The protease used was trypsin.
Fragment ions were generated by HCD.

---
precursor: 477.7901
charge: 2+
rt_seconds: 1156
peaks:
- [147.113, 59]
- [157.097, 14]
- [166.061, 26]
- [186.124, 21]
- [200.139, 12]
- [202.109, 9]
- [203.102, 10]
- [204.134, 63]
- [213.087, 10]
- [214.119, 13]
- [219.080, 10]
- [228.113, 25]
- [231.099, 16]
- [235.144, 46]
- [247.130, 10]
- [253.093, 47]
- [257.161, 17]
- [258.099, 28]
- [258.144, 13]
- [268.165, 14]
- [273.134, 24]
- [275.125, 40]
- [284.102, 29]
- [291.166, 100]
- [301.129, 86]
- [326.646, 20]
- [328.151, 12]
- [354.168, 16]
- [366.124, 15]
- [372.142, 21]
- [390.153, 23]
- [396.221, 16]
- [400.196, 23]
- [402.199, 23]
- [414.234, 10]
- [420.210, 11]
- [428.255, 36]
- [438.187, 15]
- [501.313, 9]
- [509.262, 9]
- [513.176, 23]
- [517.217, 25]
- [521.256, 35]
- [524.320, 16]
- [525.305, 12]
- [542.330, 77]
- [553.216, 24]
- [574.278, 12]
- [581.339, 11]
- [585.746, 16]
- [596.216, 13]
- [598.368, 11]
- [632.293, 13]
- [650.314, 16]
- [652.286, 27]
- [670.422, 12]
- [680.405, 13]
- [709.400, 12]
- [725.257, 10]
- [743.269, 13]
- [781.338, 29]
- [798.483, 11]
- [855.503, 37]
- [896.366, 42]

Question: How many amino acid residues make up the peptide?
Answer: Length: 10 residues.

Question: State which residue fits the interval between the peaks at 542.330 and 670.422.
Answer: The gap comes to 128.092. The residue that fits is lysine (K), residue mass 128.095.

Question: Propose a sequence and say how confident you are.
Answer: VGGAKPGLQK
Match confidence: confident, 99%
Other candidates: -

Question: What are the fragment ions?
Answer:
- 147.11: y1
- 157.10: b2
- 186.12: a3
- 214.12: b3
- 257.16: y2-H2O
- 258.14: y2-NH3
- 268.17: internal PGL
- 396.22: b5-NH3
- 428.26: y9^2
- 525.31: y5-NH3
- 542.33: y5
- 670.42: y6
- 680.41: b8
- 798.48: y8
- 855.50: y9
Probably mixed in: VYHHDMETESGK [z=3] - y2 204.13, y3 291.17, b3 400.20, y4 420.21, y5 521.26, b5 652.29, y7 781.34, y8 896.37